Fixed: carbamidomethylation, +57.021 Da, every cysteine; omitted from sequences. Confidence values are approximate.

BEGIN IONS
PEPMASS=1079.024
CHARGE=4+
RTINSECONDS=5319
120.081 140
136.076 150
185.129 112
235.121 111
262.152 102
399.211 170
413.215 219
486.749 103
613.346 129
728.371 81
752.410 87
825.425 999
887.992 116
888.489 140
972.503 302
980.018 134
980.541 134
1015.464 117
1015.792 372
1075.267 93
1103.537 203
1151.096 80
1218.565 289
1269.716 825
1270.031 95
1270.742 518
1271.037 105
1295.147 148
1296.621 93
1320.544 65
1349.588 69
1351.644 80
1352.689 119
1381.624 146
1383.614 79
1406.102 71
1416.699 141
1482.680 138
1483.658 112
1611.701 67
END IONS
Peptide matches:
1) ALLTQLLDKASDPHLGTPSPEDCELETYDMFPDTIHSR | good, 90%
Elemental formula: C187H290N48O65S2 | Calculated mass: 4312.0304 Da | Matched intensity: 76% | Protein match: Mitogen-activated protein kinase kinase kinase kinase 2 (MAP4K2, Q12851)
Identified fragments: y2+ 262.152 | y3+ 399.211 | y5+ 613.346 | y6+ 728.371 | y7+ 825.425 | y7++ 413.215 | y8+ 972.503 | y8++ 486.749 | y9+ 1103.537 | y10+ 1218.565 | y11+ 1381.624 | y12+ 1482.680 | y13+ 1611.701 | y21++ 1270.031 | y26+++ 1015.464 | b2+ 185.129 | b12+ 1269.716 | b14++ 752.410 | b17++ 887.992 | b19++ 980.018 | b24++ 1295.147 | int PH 235.121 | immonium F 120.081 | immonium Y 136.076 | b17++ 13C 888.489 | y26+++ 13C 1015.792

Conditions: Biological source: Homo sapiens. Sample conditions: extract: whole proteome; method: triplex SILAC (light/medium/heavy), basic reversed-phase fractionation, Q Exactive; silac mix: light DMSO, medium lenalidomide 1 uM, heavy lenalidomide 10 uM; fraction: 14. Enzymatic digestion was performed using trypsin. Fragment ions were generated by HCD.